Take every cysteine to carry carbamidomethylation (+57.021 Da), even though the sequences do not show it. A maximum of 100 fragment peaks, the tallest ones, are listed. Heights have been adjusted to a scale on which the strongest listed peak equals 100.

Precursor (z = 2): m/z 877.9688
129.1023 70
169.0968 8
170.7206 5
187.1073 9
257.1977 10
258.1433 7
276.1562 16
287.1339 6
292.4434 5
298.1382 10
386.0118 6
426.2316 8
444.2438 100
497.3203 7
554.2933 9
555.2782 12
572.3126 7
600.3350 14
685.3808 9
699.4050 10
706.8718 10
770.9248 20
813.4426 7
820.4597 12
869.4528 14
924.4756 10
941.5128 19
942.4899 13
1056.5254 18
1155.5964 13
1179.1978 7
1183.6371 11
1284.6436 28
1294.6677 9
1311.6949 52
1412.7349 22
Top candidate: DVKKEVDQQLQPAEK [0.99]
PTMs: none
Precursor error: +1.1 ppm
Intensity explained: 94%
Backbone bonds with an ion: 12 of 14
Stretches of unproven order: P12-A13, E14-K15
Peak labels:
ion	m/z
y1-H2O	129.1023
PA internal	169.0968
a2	187.1073
KK internal	257.1977
y2-H2O	258.1433
y2	276.1562
PAE internal	298.1382
y4-H2O	426.2316
y4	444.2438
y5-H2O	554.2933
y5-NH3	555.2782
y5	572.3126
b5	600.3350
y6	685.3808
b6	699.4050
y12++	706.8718
y13++	770.9248
y7	813.4426
y14++	820.4597
precursor-NH3++	869.4528
b8-H2O	924.4756
y8	941.5128
b8	942.4899
y9	1056.5254
y10	1155.5964
b10	1183.6371
y11	1284.6436
b11-NH3	1294.6677
b11	1311.6949
y12	1412.7349

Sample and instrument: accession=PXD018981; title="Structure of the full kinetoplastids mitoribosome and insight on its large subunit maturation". Organisms in this study: Leishmania tarentolae and Trypanosoma cruzi cruzi. The peptides come from proteins digested with trypsin. MS used: Q Exactive.